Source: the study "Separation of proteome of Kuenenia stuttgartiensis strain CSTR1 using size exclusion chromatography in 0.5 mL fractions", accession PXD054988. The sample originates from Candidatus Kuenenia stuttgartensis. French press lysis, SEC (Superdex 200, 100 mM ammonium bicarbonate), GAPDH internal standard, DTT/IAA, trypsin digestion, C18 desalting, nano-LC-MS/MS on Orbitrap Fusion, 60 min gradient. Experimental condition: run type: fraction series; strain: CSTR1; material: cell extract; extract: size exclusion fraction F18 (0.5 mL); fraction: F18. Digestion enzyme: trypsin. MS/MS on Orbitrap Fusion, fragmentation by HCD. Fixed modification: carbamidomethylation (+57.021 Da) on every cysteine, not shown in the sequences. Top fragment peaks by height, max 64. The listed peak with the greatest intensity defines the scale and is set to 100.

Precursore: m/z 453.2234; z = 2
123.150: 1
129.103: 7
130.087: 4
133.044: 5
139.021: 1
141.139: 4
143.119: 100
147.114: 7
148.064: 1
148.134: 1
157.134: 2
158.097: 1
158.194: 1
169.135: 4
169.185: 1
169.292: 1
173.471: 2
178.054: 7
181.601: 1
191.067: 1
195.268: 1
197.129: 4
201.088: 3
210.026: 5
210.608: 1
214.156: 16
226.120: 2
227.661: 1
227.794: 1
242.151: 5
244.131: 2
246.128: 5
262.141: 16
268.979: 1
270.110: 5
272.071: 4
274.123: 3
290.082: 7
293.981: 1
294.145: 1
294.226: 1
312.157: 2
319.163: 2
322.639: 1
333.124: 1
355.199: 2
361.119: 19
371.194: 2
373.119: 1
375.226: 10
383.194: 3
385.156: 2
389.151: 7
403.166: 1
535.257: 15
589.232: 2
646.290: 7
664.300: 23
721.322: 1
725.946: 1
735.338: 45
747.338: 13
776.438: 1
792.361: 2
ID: IQEICDK
Estimated probability: 0.98
Bonds covered: 5 of 6
Order taken from the database: I4-C5
Peaks accounted for: y5 at 664.300; y2 at 262.141; a2 at 214.156; y4 at 535.257; y1-H2O at 129.103; y5-H2O at 646.290; y1 at 147.114; internal-ICD at 389.151; immonium C(cam) at 133.044; b2 at 242.151; y1-NH3 at 130.087; y6 at 792.361; b3 at 371.194; internal-EIC-H2O at 385.156; y2-H2O at 244.131; internal-EIC at 403.166